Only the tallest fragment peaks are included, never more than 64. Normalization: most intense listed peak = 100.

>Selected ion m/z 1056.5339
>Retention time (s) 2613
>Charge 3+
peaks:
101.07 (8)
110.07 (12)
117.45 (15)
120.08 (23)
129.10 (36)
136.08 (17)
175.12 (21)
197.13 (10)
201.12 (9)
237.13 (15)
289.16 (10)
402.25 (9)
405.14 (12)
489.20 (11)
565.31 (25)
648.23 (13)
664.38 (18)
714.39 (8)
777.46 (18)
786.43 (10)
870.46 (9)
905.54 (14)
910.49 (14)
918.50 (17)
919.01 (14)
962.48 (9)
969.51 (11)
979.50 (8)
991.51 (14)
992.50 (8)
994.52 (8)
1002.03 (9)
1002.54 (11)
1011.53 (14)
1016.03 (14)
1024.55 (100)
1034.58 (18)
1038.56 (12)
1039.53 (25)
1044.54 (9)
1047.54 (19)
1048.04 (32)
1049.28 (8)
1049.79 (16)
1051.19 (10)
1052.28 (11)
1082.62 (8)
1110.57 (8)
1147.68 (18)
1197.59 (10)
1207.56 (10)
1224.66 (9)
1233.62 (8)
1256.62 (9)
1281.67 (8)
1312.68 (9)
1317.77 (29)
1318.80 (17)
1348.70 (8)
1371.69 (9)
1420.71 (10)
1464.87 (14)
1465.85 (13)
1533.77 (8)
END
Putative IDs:
* ANVHYITAVLQGFGYNADELSADLSQSKR: 0.90
PTMs: none
Molecular formula: C139H215N39O46
Theoretical neutral mass: 3166.5683 Da
Share of listed intensity explained: 16%
Cleavages seen: 8 of 28
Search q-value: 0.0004
Protein: ATP-dependent RNA helicase, DEAD/DEAH box family (DVU_3088, Q726L8)
Species: Nitratidesulfovibrio vulgaris
Observed mass: 3166.580 Da
Assigned peaks: 120.08 (Imm-F) | 175.12 (y1) | 136.08 (Imm-Y) | 991.51 (y9) | 110.07 (Imm-H) | 969.51 (b9) | 870.46 (b8) | 1233.62 (y11) | 1533.77 (y14) | 1348.70 (y12) | 101.07 (Imm-Q) | 1082.62 (b10)

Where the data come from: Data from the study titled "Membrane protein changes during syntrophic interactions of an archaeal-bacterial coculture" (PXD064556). The study covers Nitratidesulfovibrio vulgaris str. Hildenborough and Methanococcus maripaludis S2. Conditions of this sample: material: whole cells; medium: CCMA medium, anaerobic, 37 °C; time: stationary phase. The peptides result from digestion with trypsin. Instrument: Orbitrap Exploris 480; fragmentation: HCD.